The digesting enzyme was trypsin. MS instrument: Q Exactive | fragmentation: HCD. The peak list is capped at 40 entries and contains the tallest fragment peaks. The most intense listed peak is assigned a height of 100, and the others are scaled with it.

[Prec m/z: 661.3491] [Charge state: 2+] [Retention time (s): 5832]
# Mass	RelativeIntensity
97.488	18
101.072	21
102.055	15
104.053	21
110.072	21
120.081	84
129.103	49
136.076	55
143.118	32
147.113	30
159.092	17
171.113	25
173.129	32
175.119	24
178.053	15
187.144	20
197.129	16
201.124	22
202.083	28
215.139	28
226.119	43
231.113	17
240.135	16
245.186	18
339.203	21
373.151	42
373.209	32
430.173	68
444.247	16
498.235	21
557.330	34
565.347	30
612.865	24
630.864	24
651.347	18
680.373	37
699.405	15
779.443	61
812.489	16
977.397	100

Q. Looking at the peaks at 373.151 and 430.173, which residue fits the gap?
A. It works out to 57.022, which fits glycine (G) (residue mass 57.021).

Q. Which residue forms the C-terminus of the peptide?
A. Lysine (K)

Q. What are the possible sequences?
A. [-17.0265]-QFNGIVDVYRK (prob. 0.99)

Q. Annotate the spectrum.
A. 147.113 y1 | 565.347 y4 | 680.373 y5 | 779.443 y6 | 373.151 b3 | 430.173 b4 | 129.103 y1-H2O | 231.113 a2 | 101.072 imm Q | 120.081 imm F | 136.076 imm Y

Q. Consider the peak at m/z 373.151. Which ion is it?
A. The peak at m/z 373.151 is the ion b3, which here means the first 3 residues (QFN), charge 1+.

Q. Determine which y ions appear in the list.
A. y1, y4, y5 and y6.